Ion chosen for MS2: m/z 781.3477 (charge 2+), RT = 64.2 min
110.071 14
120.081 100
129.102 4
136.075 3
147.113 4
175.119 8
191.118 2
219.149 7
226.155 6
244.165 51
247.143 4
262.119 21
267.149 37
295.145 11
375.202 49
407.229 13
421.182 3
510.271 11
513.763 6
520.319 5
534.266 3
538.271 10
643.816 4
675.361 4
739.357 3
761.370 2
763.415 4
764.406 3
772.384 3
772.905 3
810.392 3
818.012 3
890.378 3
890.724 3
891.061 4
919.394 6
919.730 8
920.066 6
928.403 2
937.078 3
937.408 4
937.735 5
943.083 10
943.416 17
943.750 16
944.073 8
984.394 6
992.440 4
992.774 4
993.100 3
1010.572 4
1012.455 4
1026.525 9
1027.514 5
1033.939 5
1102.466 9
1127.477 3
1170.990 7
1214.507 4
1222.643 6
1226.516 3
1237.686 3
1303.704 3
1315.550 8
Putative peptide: VFTSDSDASGWAYR (prob. 99%)
Mods: none | Matched intensity: 25% | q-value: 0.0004 | Residues the ladder does not order: V1-F2, S6-D7, S9-Y13
Assignments: 120.081: Imm-F | 136.075: Imm-Y | 175.119: y1 | 219.149: a2 | 247.143: b2 | 739.357: y6 | 810.392: y7 | 1012.455: y9 | 1127.477: y10 | 1214.507: y11 | 1315.550: y12

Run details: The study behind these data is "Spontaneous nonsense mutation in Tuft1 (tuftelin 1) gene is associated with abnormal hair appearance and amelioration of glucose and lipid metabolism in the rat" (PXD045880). Organism(s): Rattus norvegicus. The sample: strain: BXH6 recombinant inbred; material: liver; genotype: Tuft1 nonsense mutant. Proteins were subjected to digestion with trypsin. The instrument in this experiment was Orbitrap Exploris 480; ions were fragmented by HCD.